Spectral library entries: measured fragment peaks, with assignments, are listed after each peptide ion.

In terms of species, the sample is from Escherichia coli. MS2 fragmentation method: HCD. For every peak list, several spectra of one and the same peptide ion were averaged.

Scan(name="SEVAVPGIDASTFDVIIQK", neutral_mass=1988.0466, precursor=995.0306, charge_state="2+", productMz=[101.072, 143.118, 147.113, 155.082, 175.119, 183.077, 189.087, 200.103, 217.082, 240.134, 242.150, 257.124, 257.161, 258.145, 270.181, 271.129, 275.171, 298.140, 302.567, 311.135, 316.150, 325.187, 328.160, 337.187, 343.198, 359.193, 369.177, 383.192, 387.187, 388.255, 396.224, 420.202, 436.219, 441.239, 454.228, 458.261, 468.245, 486.256, 501.339, 524.282, 542.294, 600.408, 637.366, 715.434, 752.406, 809.450, 904.403, 935.479, 963.551, 985.462, 1004.476, 1050.583, 1116.556, 1121.618, 1161.573, 1229.640, 1232.611, 1236.645, 1333.659, 1406.750, 1446.743, 1503.803, 1547.790, 1660.878], rel=[11, 8, 5, 13, 6, 5, 10, 18, 54, 5, 10, 9, 5, 12, 5, 6, 7, 12, 11, 6, 87, 11, 25, 5, 5, 8, 24, 17, 86, 9, 5, 11, 6, 9, 10, 9, 7, 11, 7, 10, 7, 7, 6, 5, 23, 5, 20, 7, 5, 5, 6, 7, 18, 9, 100, 9, 39, 11, 56, 5, 25, 71, 27, 8], ann=["imm(Q)", "", "y1", "int PG", "", "", "a2", "", "b2", "", "int IQ", "", "y2-H2O", "y2-NH3", "int VAV", "", "y2", "b3-H2O", "", "", "b3", "int AVPG", "", "", "", "a4", "b4-H2O", "int PGID", "b4", "y3", "", "", "", "", "int PGIDA", "a5", "b5-H2O", "b5", "y4", "", "", "y5", "", "y6", "y14++", "", "", "", "y8", "", "", "y9", "", "y10", "", "", "", "y11", "", "y13", "", "y14", "", ""])
Estimated probability: 0.99

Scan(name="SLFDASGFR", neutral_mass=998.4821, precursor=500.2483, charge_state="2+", productMz=[69.336, 70.065, 72.081, 74.061, 84.045, 84.081, 86.097, 87.055, 88.039, 96.396, 101.071, 102.055, 110.071, 115.087, 120.081, 127.087, 128.107, 129.066, 129.102, 130.086, 136.076, 143.081, 143.118, 147.113, 155.081, 157.134, 158.092, 159.092, 169.097, 171.113, 172.108, 173.128, 175.119, 185.055, 185.128, 199.071, 201.123, 203.066, 211.143, 214.118, 218.149, 231.061, 235.107, 242.150, 244.093, 256.166, 260.196, 263.102, 270.108, 271.140, 286.142, 299.207, 313.187, 315.129, 317.218, 329.181, 384.224, 430.302, 466.241, 537.277, 572.377, 643.413, 652.304, 799.369], rel=[5, 15, 15, 3, 4, 29, 100, 6, 7, 2, 10, 2, 7, 6, 35, 3, 2, 23, 19, 9, 3, 8, 10, 17, 4, 5, 4, 3, 2, 4, 6, 47, 12, 3, 6, 5, 26, 4, 3, 9, 3, 4, 3, 5, 41, 4, 5, 4, 3, 5, 3, 3, 6, 5, 18, 6, 6, 9, 3, 13, 10, 20, 7, 6], ann=["", "", "", "", "", "", "imm(L/I)", "", "imm(D)", "", "", "", "", "", "imm(F)", "", "", "", "", "", "", "", "", "", "", "", "y1-NH3", "", "", "", "", "a2", "y1", "", "", "", "b2", "", "", "", "", "", "", "", "", "", "", "", "", "", "", "", "", "", "", "", "", "", "y4", "y5", "", "", "y6", "y7"])
Estimated probability: 0.99

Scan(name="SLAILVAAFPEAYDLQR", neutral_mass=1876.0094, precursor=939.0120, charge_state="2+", productMz=[129.103, 130.087, 136.076, 147.113, 155.081, 157.134, 159.092, 169.134, 171.113, 173.129, 175.119, 183.150, 185.165, 186.088, 186.124, 197.129, 199.108, 199.180, 201.124, 211.144, 212.103, 213.160, 215.139, 217.137, 226.119, 227.102, 227.176, 229.118, 243.134, 254.150, 272.161, 284.197, 296.197, 300.155, 315.130, 325.187, 326.208, 357.250, 367.234, 385.245, 416.262, 466.302, 480.318, 484.312, 498.328, 537.338, 555.349, 579.388, 694.350, 739.471, 765.394, 991.484, 1138.553, 1209.589, 1280.627, 1379.695, 1492.779], rel=[20, 3, 26, 6, 7, 8, 7, 4, 4, 10, 15, 11, 5, 5, 5, 6, 4, 3, 29, 8, 10, 5, 16, 3, 21, 4, 6, 11, 5, 7, 54, 4, 5, 6, 7, 4, 11, 12, 18, 37, 24, 7, 13, 8, 13, 6, 7, 7, 3, 4, 14, 100, 55, 50, 68, 38, 21], ann=["", "", "imm(Y)", "", "", "", "", "", "int VA", "a2", "y1", "", "int LV-CO", "", "", "", "int PE-CO", "int IL-CO", "b2", "", "", "int LV", "", "", "", "int PE", "int IL", "int DL", "", "b3-H2O", "b3", "int LVA", "", "", "", "", "", "a4", "b4-H2O", "b4", "y3", "", "b5-H2O", "", "b5", "", "", "b6-H2O", "y5", "b8", "y6", "y8", "y9", "y10", "y11", "y12", "y13"])
Estimated probability: 0.99

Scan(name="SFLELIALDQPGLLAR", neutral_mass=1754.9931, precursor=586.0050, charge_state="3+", productMz=[127.088, 129.103, 133.062, 136.077, 155.083, 157.135, 169.135, 171.115, 171.151, 175.120, 183.151, 199.109, 199.181, 200.141, 201.125, 207.114, 211.145, 212.105, 215.140, 217.135, 219.150, 226.120, 227.104, 229.120, 229.157, 230.115, 235.110, 242.151, 244.131, 245.113, 246.158, 300.158, 302.064, 313.704, 325.189, 342.184, 344.185, 365.221, 392.183, 455.268, 459.230, 477.236, 529.350, 583.326, 626.403, 682.399, 737.430, 754.463, 827.430, 869.490, 870.492, 982.565, 1053.609], rel=[5, 19, 6, 25, 7, 9, 6, 6, 11, 14, 19, 13, 11, 5, 12, 33, 12, 6, 9, 10, 13, 15, 41, 10, 32, 7, 18, 16, 12, 82, 7, 6, 17, 17, 10, 12, 100, 8, 10, 16, 5, 7, 14, 35, 62, 13, 8, 10, 19, 7, 7, 6, 10], ann=["", "", "", "", "", "", "", "", "", "y1", "", "", "", "", "", "a2", "", "", "", "", "", "", "", "", "", "", "b2", "", "", "", "y2", "int ALD", "", "y6++", "", "", "", "", "", "", "b4-H2O", "b4", "y5", "", "y6", "", "y7-NH3", "y7", "", "y8", "y8 M+1", "", "y10"])
Estimated probability: 0.99

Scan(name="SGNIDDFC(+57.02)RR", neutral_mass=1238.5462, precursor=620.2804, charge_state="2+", productMz=[101.071, 105.066, 110.072, 112.088, 120.081, 129.102, 130.086, 136.076, 145.061, 147.113, 157.134, 158.092, 175.119, 185.128, 200.139, 215.354, 216.098, 217.098, 240.134, 245.092, 246.181, 259.104, 262.119, 263.103, 263.139, 302.797, 311.150, 319.663, 327.166, 344.193, 360.198, 372.188, 376.225, 377.177, 434.689, 436.223, 474.224, 482.218, 491.232, 548.253, 574.775, 576.764, 603.257, 605.273, 611.275, 611.769, 638.320, 691.301, 692.296, 736.320, 753.346, 804.384, 808.340, 851.347, 891.414, 953.401, 964.430, 978.451, 979.441, 984.374, 1024.437, 1055.412, 1065.440, 1083.454], rel=[10, 7, 11, 15, 49, 33, 10, 10, 19, 22, 30, 6, 64, 13, 10, 8, 12, 16, 6, 10, 20, 55, 13, 6, 27, 7, 6, 100, 7, 10, 18, 6, 20, 98, 6, 7, 13, 7, 7, 8, 7, 7, 8, 9, 14, 22, 13, 33, 12, 21, 7, 13, 9, 48, 14, 7, 11, 30, 18, 9, 13, 11, 9, 25], ann=["", "", "", "imm(R-NH3)", "imm(F)", "", "", "", "b2", "", "", "y1-NH3", "y1", "", "", "", "", "", "", "", "", "b3", "", "int DF", "", "", "", "", "", "a4", "", "b4", "", "y5++", "y6++", "", "y3-NH3", "", "", "y8++", "", "y9++", "", "", "p-H2O++", "p-NH3++", "y4", "", "", "y5-NH3", "y5", "", "", "y6-NH3", "", "", "y7-NH3", "", "", "", "", "", "b9", ""])
Estimated probability: 0.99